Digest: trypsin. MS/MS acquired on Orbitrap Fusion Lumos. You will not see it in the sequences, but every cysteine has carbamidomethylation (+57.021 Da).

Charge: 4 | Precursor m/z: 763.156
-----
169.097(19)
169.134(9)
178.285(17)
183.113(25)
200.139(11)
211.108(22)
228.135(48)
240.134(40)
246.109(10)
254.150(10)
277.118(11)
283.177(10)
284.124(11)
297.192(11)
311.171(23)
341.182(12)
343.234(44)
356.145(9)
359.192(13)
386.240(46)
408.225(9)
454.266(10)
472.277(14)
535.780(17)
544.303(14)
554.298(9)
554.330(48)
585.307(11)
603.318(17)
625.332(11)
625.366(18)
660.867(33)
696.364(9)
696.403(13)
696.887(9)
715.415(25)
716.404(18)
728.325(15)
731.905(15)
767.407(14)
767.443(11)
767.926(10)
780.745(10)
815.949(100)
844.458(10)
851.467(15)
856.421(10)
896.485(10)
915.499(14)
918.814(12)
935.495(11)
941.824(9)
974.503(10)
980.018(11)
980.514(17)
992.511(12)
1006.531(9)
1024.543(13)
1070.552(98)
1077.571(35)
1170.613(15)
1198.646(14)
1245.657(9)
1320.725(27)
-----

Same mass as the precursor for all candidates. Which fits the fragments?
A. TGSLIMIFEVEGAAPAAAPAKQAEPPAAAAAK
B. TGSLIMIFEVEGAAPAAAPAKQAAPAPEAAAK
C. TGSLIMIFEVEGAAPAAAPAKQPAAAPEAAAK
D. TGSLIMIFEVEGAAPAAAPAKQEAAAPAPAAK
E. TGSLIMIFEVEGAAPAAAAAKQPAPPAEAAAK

D, namely TGSLIMIFEVEGAAPAAAPAKQEAAAPAPAAK. In terms of matched b and y ions, the counts are 19 for A, 18 for B, 18 for C, 22 for D and 16 for E.

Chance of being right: 99%
Explained peaks:
386.240  y4
554.330  y6
625.366  y7
696.403  y8
767.443  y9
896.485  y10
1024.543  y11
1320.725  y14
660.867  y14 2+
731.905  y16 2+
815.949  y18 2+
544.303  y18 3+
851.467  y19 2+
915.499  y21 2+
980.018  y22 2+
246.109  b3
359.192  b4
472.277  b5
603.318  b6
716.404  b7
992.511  b9
1077.571  b22 2+
200.139  y2-H2O
1006.531  y11-H2O
341.182  b4-H2O
454.266  b5-H2O
585.307  b6-H2O
974.503  b9-H2O
169.097  int. AP
240.134  int. AAP
277.118  int. FE
297.192  int. PAK
311.171  int. AAPA
408.225  int. PAAAP
625.332  int. PAKQEA
980.514  y22 2+ isotope